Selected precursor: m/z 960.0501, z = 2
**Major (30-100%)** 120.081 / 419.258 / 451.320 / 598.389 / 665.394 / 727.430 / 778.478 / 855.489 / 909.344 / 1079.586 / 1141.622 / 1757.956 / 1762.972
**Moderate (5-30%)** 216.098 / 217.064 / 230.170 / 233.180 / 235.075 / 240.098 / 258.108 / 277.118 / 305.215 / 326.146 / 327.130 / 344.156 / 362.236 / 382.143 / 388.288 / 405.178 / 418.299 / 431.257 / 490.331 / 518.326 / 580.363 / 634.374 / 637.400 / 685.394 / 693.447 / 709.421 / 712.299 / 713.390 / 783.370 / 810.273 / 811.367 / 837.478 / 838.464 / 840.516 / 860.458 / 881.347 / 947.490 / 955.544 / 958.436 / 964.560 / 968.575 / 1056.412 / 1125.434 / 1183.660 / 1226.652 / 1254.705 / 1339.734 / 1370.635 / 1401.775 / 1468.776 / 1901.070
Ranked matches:
1. [TMTpro]-NVFIWDFIEK[TMTpro] (confidence 80%)
2. [TMTpro]-NVFIWDFLEK[TMTpro] (confidence 15%)
Mass alone cannot separate the I and L versions.
Annotation (first sequence):
120.081	F immonium
305.215	whole tag
419.258	b1
451.320	y1
490.331	a2
518.326	b2
580.363	y2
637.400	a3
665.394	b3
693.447	y3
778.478	b4
840.516	y4
955.544	y5
964.560	b5
1079.586	b6
1141.622	y6
1226.652	b7
1254.705	y7
1339.734	b8
1401.775	y8
1468.776	b9

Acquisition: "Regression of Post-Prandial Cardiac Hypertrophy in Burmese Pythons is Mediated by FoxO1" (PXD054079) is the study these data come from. In terms of species, the sample is from Python bivittatus. Conditions of this sample: material: heart ventricle tissue; mixed: pooled feeding timepoints (TMT multiplex). enzyme=trypsin. The mass spectrometer was Q Exactive HF-X. Fragment m/z values are singly charged equivalents where a charge could be assigned, and as recorded otherwise.